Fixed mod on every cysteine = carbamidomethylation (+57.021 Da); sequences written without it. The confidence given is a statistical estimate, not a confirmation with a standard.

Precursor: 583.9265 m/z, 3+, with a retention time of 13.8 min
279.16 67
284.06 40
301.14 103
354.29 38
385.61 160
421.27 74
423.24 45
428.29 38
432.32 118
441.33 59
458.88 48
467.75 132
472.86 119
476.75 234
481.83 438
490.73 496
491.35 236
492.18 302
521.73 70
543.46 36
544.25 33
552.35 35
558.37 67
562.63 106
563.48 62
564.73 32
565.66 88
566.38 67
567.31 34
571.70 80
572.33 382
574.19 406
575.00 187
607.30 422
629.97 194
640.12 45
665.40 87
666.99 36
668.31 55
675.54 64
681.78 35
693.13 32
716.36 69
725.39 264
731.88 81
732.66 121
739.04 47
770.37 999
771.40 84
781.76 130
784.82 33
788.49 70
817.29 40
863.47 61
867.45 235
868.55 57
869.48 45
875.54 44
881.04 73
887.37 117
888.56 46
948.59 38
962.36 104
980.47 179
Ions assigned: y3 421.27 | y4 492.18 | y5 607.30 | y6 770.37 | y6++ 385.61 | y13++ 725.39 | b2 301.14 | b8++ 441.33 | b9 980.47 | b9++ 490.73 | b10++ 572.33 | b11++ 629.97 | b12++ 665.40 | b14++ 788.49 | b5-H2O 574.19 | b8-H2O++ 432.32 | b9-H2O++ 481.83 | b5-H2O iso1 575.00 | y6 iso1 771.40
Sequences that fit:
#1 YHPHGDSSVYDAM[Oxidation]VR (prob. 99%)
Formula: C75H108N22O25S
Calculated mass: 1748.7577 Da
Precursor error: +0.0 ppm
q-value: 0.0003
Precursor neutral mass: 1748.758 Da

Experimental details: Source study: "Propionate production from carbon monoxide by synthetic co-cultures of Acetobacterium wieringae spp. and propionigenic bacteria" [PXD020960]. Species in the dataset: Acetobacterium wieringae and Anaerotignum neopropionicum DSM 3847. Sample conditions: strain: Acetobacterium wieringae strain JM + Anaerotignum neopropionicum DSM 3847; material: cell pellet; treatment: carbon monoxide with 20 mM acetate; medium: basal medium with 1 mM formate, 0.1 g/L yeast extract, 20 mM acetate, CO/N2/CO2 (50:30:20) headspace; time: day 4; extract: SDS lysate, in-gel trypsin digest; fraction: gel slice 1. Proteins were proteolysed with trypsin. The fragmentation method was CID, and the measurements were made on LTQ Orbitrap. Fragments were measured at unit resolution, so match them within 0.5 m/z.